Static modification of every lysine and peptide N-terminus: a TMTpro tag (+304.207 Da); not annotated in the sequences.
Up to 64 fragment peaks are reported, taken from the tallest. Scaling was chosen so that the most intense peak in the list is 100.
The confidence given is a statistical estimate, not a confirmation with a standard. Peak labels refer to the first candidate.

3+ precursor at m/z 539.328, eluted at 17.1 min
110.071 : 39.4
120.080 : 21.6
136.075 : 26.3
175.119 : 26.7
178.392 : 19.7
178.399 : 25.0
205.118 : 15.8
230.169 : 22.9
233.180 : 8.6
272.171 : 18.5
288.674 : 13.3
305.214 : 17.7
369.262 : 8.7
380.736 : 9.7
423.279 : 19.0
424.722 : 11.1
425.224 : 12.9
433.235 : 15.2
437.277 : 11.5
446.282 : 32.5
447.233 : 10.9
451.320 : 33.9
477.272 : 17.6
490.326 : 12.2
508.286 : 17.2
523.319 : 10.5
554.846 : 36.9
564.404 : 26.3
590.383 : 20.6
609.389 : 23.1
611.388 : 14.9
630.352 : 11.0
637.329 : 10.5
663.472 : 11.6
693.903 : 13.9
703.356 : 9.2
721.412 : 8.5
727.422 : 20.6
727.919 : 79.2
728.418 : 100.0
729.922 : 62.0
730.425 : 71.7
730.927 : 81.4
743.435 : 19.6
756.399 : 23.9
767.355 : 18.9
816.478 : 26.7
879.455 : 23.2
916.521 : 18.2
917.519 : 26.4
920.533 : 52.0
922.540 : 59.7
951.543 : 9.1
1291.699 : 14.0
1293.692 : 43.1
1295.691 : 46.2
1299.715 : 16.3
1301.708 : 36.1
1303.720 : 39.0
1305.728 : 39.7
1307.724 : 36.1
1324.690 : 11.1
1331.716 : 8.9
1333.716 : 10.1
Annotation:
y(1) +R	175.12
y(4) +IYG	508.29
y(5) +E	637.33
y(7) +LE	879.46
b(1) 2+ +K	369.26
b(3) 2+ +LE	490.33
b(4) 2+ +E	554.85
b(5) 2+ +I	611.39
imm Y	136.08
cleaved tag	305.21
Suggested sequence: KLEEIYGR, fairly high, 90%
Modified residues: only the fixed ones
Chemical formula: C61[13C]14H124N14[15N]4O20
Calculated mass: 1614.9590 Da
Matched intensity: 12%
Bonds covered: 5 of 7
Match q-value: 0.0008
Measured neutral mass: 1614.962 Da
Order not shown by the fragments: L2-E3, Y6-G7

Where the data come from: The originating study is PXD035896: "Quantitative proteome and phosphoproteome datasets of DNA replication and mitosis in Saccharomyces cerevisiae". Sample: Saccharomyces cerevisiae. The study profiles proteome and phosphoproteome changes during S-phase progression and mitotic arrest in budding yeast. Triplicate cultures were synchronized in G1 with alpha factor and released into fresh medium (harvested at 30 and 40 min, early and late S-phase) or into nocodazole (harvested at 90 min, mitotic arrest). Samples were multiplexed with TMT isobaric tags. Conditions of this sample: strain: W303; material: cells; genotype: wild type; medium: YEPD (yeast extract, peptone, glucose); method: TMT isobaric labelling. Protein digestion was performed with trypsin. Which fragmentation method? HCD.